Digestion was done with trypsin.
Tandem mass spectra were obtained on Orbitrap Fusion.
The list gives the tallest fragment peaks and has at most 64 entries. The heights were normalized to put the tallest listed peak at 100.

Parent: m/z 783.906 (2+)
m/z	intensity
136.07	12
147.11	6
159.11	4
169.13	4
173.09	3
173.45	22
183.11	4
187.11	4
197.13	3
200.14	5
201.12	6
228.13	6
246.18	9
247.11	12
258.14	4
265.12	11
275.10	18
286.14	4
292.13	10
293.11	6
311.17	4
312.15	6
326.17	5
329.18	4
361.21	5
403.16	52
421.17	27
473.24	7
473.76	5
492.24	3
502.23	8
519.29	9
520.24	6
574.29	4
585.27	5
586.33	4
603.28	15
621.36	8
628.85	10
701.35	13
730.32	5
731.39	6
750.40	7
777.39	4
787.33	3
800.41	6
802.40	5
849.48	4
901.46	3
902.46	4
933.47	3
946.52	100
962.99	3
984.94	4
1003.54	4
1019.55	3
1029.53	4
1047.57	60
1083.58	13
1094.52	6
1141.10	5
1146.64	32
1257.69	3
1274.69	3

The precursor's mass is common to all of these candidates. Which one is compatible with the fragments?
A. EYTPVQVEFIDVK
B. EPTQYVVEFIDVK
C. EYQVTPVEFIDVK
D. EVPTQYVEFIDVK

C
The counts of b and y ions that match are 8 for A, 6 for B, 14 for C and 7 for D.

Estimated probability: 0.99
Peak assignments: 946.52: y8 | 1047.57: y9 | 403.16: b3-H2O | 1146.64: y10 | 421.17: b3 | 275.10: b2-H2O | 603.28: b5-H2O | 701.35: internal PVEFID | 136.07: imm Y | 265.12: a2 | 628.85: y11-H2O++ | 292.13: internal YQ | 246.18: y2 | 502.23: b4-H2O | 621.36: y5 | 750.40: y6 | 473.24: internal PVEF | 147.11: y1 | 201.12: internal VT | 520.24: b4 | 293.11: b2 | 228.13: internal QV | 361.21: y3 | 473.76: y8++ | 200.14: internal QV-CO | 326.17: internal PVE | 311.17: internal QVT-H2O | 183.11: internal VT-H2O | 169.13: internal PV-CO | 329.18: internal QVT | 849.48: y7 | 1274.69: y11 | 197.13: internal PV | 492.24: a4